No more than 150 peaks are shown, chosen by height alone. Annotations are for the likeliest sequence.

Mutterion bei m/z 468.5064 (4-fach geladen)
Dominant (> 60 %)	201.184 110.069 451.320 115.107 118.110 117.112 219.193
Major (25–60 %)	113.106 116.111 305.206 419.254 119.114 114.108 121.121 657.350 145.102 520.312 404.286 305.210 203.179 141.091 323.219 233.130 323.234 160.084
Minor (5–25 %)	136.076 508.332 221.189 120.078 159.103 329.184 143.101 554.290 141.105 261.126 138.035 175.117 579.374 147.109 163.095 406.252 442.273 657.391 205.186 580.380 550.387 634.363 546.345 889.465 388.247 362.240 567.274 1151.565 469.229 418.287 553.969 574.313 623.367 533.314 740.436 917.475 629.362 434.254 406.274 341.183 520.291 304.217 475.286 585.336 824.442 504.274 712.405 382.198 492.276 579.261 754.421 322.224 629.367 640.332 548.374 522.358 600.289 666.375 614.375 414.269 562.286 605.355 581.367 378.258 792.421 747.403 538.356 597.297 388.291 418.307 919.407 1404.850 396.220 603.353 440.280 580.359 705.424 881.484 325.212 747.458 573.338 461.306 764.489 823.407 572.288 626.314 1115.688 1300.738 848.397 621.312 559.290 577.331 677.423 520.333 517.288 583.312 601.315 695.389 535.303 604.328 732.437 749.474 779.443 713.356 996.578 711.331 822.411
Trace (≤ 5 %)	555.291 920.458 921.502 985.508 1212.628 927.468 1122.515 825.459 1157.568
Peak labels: 451.320 y1+ +K(itraq8), 508.332 y2+ +G, 623.367 y3+ +D, 559.290 y7++, 406.252 b1+ +(itraq8)-T, 520.312 b2+ +N, 657.350 b3+ +H, 329.184 b3++, 754.421 b4+ +P, 917.475 b5+ +Y, 1151.565 b7+ +FS, 605.355 y3-H2O+, 640.332 b3-NH3+, 378.258 a1+, 629.367 a3+, 110.069 imm(H), 136.076 imm(Y), 305.210 intact tag, 113.106 reporter, 114.108 reporter, 115.107 reporter, 116.111 reporter, 117.112 reporter, 118.110 reporter, 119.114 reporter, 121.121 reporter
What it could be: {"(itraq8)-TNHPYFSPDGK(itraq8)": 0.99}
PTMs: an iTRAQ 8-plex tag on the N-terminus and an iTRAQ 8-plex tag on K11
Calculated mass: 1869.9835 Da
Precursor error: +6.9 ppm
Intensity explained: 38%
Cleavages seen: 9 of 10
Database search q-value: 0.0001
Neutral mass: 1869.996 Da
Order taken from the database: F6-S7

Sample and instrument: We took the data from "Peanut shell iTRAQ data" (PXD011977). Taxon: Arachis hypogaea. The sample: run type: fraction series; material: shell; extract: high-pH reversed-phase peptide fraction; itraq channels: mixed treatment conditions. Proteins were digested with trypsin. Spectrometer: TripleTOF 5600.